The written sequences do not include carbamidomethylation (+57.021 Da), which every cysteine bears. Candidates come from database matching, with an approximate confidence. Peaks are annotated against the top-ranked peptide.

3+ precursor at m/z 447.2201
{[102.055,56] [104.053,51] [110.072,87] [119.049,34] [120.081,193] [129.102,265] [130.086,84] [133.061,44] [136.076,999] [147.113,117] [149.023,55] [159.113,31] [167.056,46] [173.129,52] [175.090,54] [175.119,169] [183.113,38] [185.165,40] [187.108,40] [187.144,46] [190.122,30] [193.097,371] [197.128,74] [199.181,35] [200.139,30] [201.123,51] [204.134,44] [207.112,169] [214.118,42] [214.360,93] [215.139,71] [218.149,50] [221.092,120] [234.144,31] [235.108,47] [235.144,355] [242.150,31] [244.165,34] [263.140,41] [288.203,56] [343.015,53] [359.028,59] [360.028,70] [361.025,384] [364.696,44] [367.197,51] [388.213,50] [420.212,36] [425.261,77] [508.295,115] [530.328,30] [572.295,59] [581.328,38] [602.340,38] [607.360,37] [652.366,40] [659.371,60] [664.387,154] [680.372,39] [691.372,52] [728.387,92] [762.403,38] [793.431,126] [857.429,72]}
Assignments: Imm-E = 102.055 | Imm-M = 104.053 | Imm-H = 110.072 | Imm-Y = 136.076 | y1 = 175.119 | a2 = 235.144 | b2 = 263.140 | y2 = 288.203 | y6^2+ = 364.696 | y7-18^2+ = 420.212 | y3 = 425.261 | y4-64 = 508.295 | y4 = 572.295 | y6-64 = 664.387 | y6 = 728.387 | y7-64 = 793.431 | y7 = 857.429
Interpretation: YVGYEGVM[Oxidation]HIR, probability 0.99
PTMs: oxidation on M8; Precursor mass error: -0.4 ppm; Matched intensity: 42%; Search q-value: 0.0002; Precursor neutral mass: 1338.638 Da; Order not fixed by the main ion series: Y1-V2, G3-Y4, G6-V7

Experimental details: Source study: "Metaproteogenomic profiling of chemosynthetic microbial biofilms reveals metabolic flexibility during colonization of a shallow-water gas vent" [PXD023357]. Sample conditions: organism: microbial mat metagenome (Epsilon- and Gammaproteobacteria); material: filamentous microbial biofilm; setting: shallow-water marine gas vent, about 3 m depth; extract: total protein, Laemmli buffer and urea, in-gel trypsin digest; method: label-free nanoLC-MS/MS, C18, Q Exactive HF, data-dependent acquisition. The protease used was trypsin.